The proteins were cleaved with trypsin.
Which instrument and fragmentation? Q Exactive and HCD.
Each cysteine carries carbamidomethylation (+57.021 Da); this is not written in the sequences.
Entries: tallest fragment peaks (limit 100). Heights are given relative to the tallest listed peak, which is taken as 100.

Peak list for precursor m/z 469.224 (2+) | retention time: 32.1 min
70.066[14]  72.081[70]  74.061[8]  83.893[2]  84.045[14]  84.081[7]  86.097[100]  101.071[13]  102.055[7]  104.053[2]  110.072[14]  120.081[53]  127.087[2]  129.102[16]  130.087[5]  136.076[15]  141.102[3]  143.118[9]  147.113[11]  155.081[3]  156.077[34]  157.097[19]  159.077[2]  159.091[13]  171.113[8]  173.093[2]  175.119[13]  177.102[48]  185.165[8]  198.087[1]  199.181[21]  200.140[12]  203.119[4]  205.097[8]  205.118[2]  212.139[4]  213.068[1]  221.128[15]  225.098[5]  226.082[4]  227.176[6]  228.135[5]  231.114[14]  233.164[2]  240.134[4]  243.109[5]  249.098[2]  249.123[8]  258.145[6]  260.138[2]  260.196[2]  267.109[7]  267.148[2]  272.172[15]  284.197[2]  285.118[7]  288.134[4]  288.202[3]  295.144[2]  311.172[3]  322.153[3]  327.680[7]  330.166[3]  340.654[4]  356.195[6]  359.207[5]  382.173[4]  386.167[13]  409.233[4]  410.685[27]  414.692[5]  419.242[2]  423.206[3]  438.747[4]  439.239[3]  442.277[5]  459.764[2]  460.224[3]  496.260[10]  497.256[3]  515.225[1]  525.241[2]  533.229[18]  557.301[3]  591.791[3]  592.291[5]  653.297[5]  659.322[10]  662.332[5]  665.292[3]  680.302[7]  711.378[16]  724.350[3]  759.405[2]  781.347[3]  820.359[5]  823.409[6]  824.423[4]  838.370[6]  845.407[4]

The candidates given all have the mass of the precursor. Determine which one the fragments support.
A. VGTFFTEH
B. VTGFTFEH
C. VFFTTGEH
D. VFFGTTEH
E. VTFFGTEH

Answer: A (VGTFFTEH).

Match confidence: 0.99
Fragment ions: imm(V) 72.08, imm(T) 74.06, imm(E-H2O) 84.05, imm(E) 102.06, imm(H) 110.07, imm(F) 120.08, a2 129.10, y1 156.08, b2 157.10, b3-H2O 240.13, b3 258.15, y2-H2O 267.11, y2 285.12, y5 2+ 340.65, y6-H2O 2+ 382.17, y3 386.17, y7-H2O 2+ 410.69, precursor-H2O 2+ 460.22, y4-H2O 515.23, y4 533.23, y5 680.30, y6 781.35, y7-H2O 820.36, y7 838.37